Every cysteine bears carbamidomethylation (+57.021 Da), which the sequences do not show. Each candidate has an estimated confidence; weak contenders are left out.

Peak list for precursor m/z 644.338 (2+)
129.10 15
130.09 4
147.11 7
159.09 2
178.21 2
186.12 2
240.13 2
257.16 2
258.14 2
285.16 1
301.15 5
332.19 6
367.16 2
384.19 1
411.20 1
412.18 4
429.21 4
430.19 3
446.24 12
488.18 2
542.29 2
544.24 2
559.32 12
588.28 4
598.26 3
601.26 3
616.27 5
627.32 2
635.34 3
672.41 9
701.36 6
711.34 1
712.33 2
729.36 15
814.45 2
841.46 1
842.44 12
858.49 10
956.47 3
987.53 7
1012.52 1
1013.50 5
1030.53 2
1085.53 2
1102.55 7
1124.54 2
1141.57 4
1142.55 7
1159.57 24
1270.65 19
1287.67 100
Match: KGDEWIINGQK (99%)
Modifications: none; Elemental formula: C57H90N16O18; Calculated mass: 1286.6619 Da; Intensity explained: 89%; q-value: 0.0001
What each peak is: y1 = 147.11, y3 = 332.19, y4 = 446.24, y5 = 559.32, y6 = 672.41, y7 = 858.49, y8 = 987.53, y9 = 1102.55, y10 = 1159.57, b2 = 186.12, b3 = 301.15, b4 = 430.19, b5 = 616.27, b6 = 729.36, b7 = 842.44, b9 = 1013.50, b10 = 1141.57, y1-H2O = 129.10, y1-NH3 = 130.09, y2-H2O = 257.16, y2-NH3 = 258.14, y4-NH3 = 429.21, y5-NH3 = 542.29, y7-NH3 = 841.46, y9-NH3 = 1085.53, y10-NH3 = 1142.55, b4-H2O = 412.18, b5-H2O = 598.26, b6-NH3 = 712.33, b10-NH3 = 1124.54, a5 = 588.28, a6 = 701.36, a7 = 814.45, prec-H2O^2 = 635.34, prec = 1287.67, internal ING = 285.16, internal GDEW = 488.18, internal DEWI = 544.24, immonium W = 159.09

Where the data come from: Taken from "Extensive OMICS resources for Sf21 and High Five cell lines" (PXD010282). Species listed for the study: Spodoptera frugiperda and Trichoplusia ni. The sample: strain: High Five; material: cells; extract: tryptic peptides, high pH reversed-phase prefractionated; method: MaxQuant Andromeda peak list, HCD FTMS. Protease used: trypsin. The software merged each recognised isotope cluster into one peak at charge 1.